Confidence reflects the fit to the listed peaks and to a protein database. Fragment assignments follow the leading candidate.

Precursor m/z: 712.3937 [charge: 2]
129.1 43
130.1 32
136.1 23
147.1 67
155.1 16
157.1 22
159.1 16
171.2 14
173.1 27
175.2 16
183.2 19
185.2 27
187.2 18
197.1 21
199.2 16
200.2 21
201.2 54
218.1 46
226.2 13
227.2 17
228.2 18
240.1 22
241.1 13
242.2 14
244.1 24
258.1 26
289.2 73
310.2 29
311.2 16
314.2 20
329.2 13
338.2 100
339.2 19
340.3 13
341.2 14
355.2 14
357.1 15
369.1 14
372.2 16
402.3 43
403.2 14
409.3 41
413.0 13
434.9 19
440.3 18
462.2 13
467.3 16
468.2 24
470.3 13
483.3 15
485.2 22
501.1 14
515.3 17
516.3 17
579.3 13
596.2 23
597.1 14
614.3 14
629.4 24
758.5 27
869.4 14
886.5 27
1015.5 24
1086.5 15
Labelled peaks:
| m/z | ion |
|---|---|
| 338.2 | b_3 |
| 289.2 | y_3 |
| 147.1 | y_1 |
| 218.1 | y_2 |
| 129.1 | y_1-H2O |
| 402.3 | y_4 |
| 409.3 | b_4 |
| 310.2 | a_3 |
| 886.5 | y_8 |
| 758.5 | y_7 |
| 629.4 | y_6 |
| 1015.5 | y_9 |
| 197.1 | a_2 |
| 200.2 | y_2-H2O |
| 515.3 | y_5 |
| 1086.5 | y_10 |
| 403.2 | y_4+i |
Best hit: [Ammonia-loss]-QLLAEQENIIAAK
Conf.: confident
Mods: ammonia loss on the N-terminus
Chemical formula: C63H106N16O21
Precursor error: +0.7 ppm
Bonds covered: 10 of 12
Protein: Guanylate-binding protein 2 (Gbp2, Q9Z0E6)
Position in protein: 539-551
Taxon: Mus musculus
Precursor neutral mass: 1422.773 Da
Residues whose order the peaks leave open: Q1-L3

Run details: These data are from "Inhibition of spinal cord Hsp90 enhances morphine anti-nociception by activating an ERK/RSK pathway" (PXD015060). The sample material stems from Mus musculus. These spectra were measured on Orbitrap Fusion Lumos. Fragments were measured at unit resolution, so match them within 0.5 m/z.